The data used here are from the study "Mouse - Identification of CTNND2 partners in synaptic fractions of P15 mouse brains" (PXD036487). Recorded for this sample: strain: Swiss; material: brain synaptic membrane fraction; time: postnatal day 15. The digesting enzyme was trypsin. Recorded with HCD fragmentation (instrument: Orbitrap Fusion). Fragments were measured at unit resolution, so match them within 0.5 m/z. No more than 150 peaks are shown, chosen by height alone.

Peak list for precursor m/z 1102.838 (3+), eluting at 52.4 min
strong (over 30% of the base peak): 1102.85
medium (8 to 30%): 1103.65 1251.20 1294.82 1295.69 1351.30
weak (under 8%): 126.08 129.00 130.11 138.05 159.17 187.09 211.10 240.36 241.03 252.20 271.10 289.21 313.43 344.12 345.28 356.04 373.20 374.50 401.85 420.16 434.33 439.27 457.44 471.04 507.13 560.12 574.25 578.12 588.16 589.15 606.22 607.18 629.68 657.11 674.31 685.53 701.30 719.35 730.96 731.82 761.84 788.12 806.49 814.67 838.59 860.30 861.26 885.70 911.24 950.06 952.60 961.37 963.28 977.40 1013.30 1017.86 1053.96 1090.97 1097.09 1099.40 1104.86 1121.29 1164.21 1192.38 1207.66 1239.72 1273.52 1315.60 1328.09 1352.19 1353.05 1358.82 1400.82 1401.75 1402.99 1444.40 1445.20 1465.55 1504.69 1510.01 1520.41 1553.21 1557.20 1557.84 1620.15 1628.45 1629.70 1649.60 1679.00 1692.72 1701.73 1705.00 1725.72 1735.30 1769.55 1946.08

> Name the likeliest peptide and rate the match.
{"SGSGMSVISSSSVDQRLPEEPSSEDEQQPEK": "99%"}

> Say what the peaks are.
373.20: y3
187.09: y3(2+)
1273.52: y11
1628.45: y14
1013.30: y17(2+)
1164.21: y20(2+)
1207.66: y21(2+)
1251.20: y22(2+)
1294.82: y23(2+)
1351.30: y24(2+)
1400.82: y25(2+)
1444.40: y26(2+)
963.28: y26(3+)
1510.01: y27(2+)
289.21: b4
420.16: b5
507.13: b6
606.22: b7
719.35: b8
806.49: b9
1679.00: b17
1017.86: b20(2+)
356.04: y3-NH3
271.10: b4-H2O
588.16: b7-H2O
701.30: b8-H2O
1097.09: precursor-H2O(3+)
589.15: b7-H2O isotope
607.18: b7 isotope

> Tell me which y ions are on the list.
y3, y11, y14, y17, y20, y21, y22, y23, y24, y25, y26 and y27.

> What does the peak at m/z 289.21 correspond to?
The m/z 289.21 peak is b4, meaning the first 4 residues (SGSG), charge 1+.

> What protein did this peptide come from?
Intersectin-1 (Itsn1, Q9Z0R4), residues 313 to 343.

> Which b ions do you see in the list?
b4, b5, b6, b7, b8, b9, b17 and b20.